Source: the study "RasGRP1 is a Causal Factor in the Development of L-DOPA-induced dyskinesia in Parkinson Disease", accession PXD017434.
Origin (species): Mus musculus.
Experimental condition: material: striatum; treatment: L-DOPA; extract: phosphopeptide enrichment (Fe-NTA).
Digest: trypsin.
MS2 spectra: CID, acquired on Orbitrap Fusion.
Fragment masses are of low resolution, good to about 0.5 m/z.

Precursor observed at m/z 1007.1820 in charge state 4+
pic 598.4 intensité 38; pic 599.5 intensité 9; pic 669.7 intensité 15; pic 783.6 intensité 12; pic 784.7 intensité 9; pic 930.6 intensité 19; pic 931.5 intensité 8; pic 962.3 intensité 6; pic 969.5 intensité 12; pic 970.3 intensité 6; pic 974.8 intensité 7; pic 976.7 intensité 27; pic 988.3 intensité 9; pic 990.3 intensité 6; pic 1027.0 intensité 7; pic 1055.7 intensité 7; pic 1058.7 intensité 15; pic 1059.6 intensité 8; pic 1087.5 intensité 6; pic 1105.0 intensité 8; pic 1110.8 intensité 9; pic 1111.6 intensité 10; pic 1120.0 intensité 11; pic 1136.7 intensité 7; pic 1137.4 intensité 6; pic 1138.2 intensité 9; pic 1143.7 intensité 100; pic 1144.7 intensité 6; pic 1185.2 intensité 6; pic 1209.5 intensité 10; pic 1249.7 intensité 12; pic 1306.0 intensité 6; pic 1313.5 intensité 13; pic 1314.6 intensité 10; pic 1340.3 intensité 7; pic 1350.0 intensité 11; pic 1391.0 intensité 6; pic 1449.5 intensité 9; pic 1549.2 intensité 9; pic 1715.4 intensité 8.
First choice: [+229.1629]-GVNFAEEPMRS[+79.9663]DS[+79.9663]ENGEEEEAAEAGAFNAPVINR - 90%
Modifications: a TMT 6/10/11-plex tag on the N-terminus, phosphorylation on S11 and phosphorylation on S13
Elemental formula: C159[13C]4H252N45[15N]O67P2S
Calculated mass: 4024.7026 Da
Precursor error: -0.9 ppm
Cleavages seen: 10 of 33
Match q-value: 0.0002
Species: Mus musculus
Order taken from the database: G1-E7, P8-N15, G16-E17, A21-E23, G25-A26, P30-R34
Fragment annotation:
y5 598.4
y5 isotope 599.5
y6 669.7
y7 783.6
y8 930.6
y8 isotope 931.5
b7 976.7
b15++ 1027.0
y10 1058.7
y10 isotope 1059.6
b17++ 1120.0
y22-H3PO4++ or y31-H3PO4+++ 1143.7
b20++ 1313.5
b21-H2O++ 1340.3
b23++ 1449.5